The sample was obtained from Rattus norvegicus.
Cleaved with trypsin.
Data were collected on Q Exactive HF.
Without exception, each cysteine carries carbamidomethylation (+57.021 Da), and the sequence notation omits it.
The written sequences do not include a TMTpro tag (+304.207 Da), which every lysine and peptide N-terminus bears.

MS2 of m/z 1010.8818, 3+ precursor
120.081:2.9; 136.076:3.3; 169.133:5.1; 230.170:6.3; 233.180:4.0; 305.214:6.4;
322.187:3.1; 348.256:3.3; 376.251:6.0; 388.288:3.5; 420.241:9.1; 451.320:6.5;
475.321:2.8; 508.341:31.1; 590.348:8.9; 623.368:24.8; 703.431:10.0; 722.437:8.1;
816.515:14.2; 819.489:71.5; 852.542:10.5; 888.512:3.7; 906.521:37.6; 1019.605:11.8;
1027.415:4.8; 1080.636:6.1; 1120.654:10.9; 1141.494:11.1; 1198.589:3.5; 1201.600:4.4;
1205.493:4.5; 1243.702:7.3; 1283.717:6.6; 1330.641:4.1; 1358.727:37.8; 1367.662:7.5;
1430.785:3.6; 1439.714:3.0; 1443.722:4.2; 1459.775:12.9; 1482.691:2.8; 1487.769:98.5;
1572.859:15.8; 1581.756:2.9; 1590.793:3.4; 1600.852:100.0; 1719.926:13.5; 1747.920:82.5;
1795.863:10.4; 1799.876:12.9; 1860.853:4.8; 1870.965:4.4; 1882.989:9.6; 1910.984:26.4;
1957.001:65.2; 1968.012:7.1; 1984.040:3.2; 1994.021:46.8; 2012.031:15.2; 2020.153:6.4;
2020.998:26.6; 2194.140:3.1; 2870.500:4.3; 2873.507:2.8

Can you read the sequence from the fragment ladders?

A neutral mass of 3029.624 Da follows from the precursor at m/z 1010.8818 with charge 3+.

y-ion series, C-terminus onward, starting at 19.018 (water plus a proton):
y1 451.320: +432.302 = K(+304.21)
y2 508.341: +57.021 = G
y3 623.368: +115.027 = D
y4 722.437: +99.069 = V
y5 819.489: +97.052 = P
y6 906.521: +87.032 = S
y7 1019.605: +113.084 = L/I
y8 1120.654: +101.049 = T
y9 1283.717: +163.063 = Y
y10 1430.785: +147.068 = F
Step from the final y ion to the whole peptide (MH+): 1599.85 = an unread stretch

In the b series, reading runs from the N-terminus and begins at a proton (1.007):
b1 420.241: +419.234 = D with the terminal +304.21
b2 852.542: +432.301 = K(+304.21)
b4 1080.636: +228.094 = perhaps D + L/I, or E + V, or M + P, or N + N (order unknown)
b5 1243.702: +163.066 = Y
b6 1358.727: +115.025 = D
b7 1487.769: +129.042 = E
b8 1600.852: +113.083 = L/I
b9 1747.920: +147.068 = F
b10 1910.984: +163.064 = Y
b11 2012.031: +101.047 = T

These steps get as far as DK<228.094>YDELFYTLSPVDGK, leaving the gaps open. Any L could be I.

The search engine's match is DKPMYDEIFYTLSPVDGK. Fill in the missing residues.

228.094: PM, 228.093 by calculation
Calculated mass 3029.624 Da; observed 3029.624 Da.

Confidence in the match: almost certain, 99%
Fragment annotation:
immonium F: 120.081
immonium Y: 136.076
whole tag: 305.214
b1+: 420.241
y1+: 451.320
y2+: 508.341
y3+: 623.368
y4+: 722.437
y5+: 819.489
b2+: 852.542
y6-H2O+: 888.512
y6+: 906.521
y7+: 1019.605
b4+: 1080.636
y8+: 1120.654
b5+: 1243.702
y9+: 1283.717
b6+: 1358.727
y10+: 1430.785
a7+: 1459.775
b7+: 1487.769
a8+: 1572.859
b8+: 1600.852
a9+: 1719.926
b9+: 1747.920
a10+: 1882.989
b10+: 1910.984
a11+: 1984.040
b11-H2O+: 1994.021
b11+: 2012.031
b13-H2O+: 2194.140